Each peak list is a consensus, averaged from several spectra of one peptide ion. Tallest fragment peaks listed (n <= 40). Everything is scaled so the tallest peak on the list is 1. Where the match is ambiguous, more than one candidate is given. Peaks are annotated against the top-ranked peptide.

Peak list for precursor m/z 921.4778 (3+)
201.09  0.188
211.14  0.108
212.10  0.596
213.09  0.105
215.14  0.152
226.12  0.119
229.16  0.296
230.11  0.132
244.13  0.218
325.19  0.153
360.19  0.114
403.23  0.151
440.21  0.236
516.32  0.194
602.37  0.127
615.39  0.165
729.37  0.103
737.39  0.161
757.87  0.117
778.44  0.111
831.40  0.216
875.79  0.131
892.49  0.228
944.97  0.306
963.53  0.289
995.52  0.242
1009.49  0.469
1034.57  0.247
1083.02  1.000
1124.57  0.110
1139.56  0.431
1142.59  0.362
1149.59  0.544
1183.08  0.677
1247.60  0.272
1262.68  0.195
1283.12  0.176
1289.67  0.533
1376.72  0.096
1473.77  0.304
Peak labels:
403.23 y4
516.32 y5 +L
615.39 y6 +V
778.44 y7 +Y
892.49 y8 +N
963.53 y9 +A
1034.57 y10 +A
1149.59 y11 +D
1262.68 y12 +I
1376.72 y13 +N
1473.77 y14 +P
737.39 y14(2+)
995.52 b9
1142.59 b10 +F
1289.67 b11 +F
211.14 b2-NH3
1124.57 b10-H2O
325.19 internal PNI
440.21 internal PNID
Proposed sequence: KVVFTASFDFFPNIDAANYVLNAAK
Confidence: almost certain, 99%
Molecular formula: C131H192N30O36 | Monoisotopic mass: 2761.4116 Da | Backbone bonds with an ion: 13 of 24 | Order not fixed by the main ion series: K1-D9, N22-K25

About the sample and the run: Sample species: Escherichia coli. The data were collected using HCD fragmentation.